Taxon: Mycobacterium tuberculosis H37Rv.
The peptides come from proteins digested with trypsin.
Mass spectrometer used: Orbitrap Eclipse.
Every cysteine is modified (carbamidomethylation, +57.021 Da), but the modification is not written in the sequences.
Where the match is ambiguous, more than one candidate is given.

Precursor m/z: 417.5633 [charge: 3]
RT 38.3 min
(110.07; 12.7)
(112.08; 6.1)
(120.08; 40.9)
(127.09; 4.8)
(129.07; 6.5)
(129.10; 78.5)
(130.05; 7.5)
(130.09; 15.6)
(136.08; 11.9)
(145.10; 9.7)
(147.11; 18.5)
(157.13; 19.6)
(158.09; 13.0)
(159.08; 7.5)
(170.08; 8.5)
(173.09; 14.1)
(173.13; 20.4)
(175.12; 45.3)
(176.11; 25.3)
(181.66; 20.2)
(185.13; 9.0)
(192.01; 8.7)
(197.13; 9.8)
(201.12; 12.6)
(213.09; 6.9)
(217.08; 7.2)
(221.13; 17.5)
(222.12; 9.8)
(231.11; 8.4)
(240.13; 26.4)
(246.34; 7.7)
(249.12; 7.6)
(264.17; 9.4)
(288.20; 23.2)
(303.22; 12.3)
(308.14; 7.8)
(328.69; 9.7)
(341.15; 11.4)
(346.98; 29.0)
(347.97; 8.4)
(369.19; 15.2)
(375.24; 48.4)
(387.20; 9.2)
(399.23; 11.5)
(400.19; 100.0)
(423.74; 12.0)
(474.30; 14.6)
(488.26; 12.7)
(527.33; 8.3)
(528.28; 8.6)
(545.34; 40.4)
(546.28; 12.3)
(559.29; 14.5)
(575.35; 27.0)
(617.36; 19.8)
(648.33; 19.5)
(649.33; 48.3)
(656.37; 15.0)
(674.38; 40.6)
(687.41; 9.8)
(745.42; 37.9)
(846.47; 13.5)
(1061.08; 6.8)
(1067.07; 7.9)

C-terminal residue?
Lysine, i.e. K.

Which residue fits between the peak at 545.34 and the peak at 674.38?
The peaks are 129.04 apart, matching glutamate (E) with residue mass 129.04.

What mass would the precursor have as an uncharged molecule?
By the relation M = (m/z − 1.00728) × 3, M is 1249.668 Da.

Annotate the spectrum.
147.11: y1+ +K
303.22: y2+ +R
545.34: y4+ +EL
674.38: y5+ +E
745.42: y6+ +A
846.47: y7+ +T
423.74: y7++
129.10: y1-H2O+
130.09: y1-NH3+
527.33: y4-H2O+
264.17: y4-H2O++
656.37: y5-H2O+
328.69: y5-H2O++
240.13: b2-H2O+
387.20: b3-H2O+
488.26: b4-H2O+
559.29: b5-H2O+
528.28: int(EELR)
120.08: F immonium

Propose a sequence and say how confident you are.
EKFTAEELRK
Assignment confidence: confident
Other possibilities: none